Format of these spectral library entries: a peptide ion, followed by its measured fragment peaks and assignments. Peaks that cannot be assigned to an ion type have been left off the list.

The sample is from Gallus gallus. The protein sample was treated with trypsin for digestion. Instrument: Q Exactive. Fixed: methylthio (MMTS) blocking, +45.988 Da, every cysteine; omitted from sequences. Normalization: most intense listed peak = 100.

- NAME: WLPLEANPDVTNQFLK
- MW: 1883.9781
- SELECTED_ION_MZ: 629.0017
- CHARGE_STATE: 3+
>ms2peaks
[102.0556,18] Imm-E
[120.0811,100] Imm-F
[147.1131,39] y(1)+
[159.0903,43] Imm-W
[272.1761,73] a(2)+
[300.1701,14] b(2)+
[407.2624,10] y(3)+
[531.2808,13] y(9)++
[535.3200,8] y(4)+
[750.4125,37] y(6)+
[849.4830,29] y(7)+
[964.4997,25] y(8)+
Posterior probability: 0.99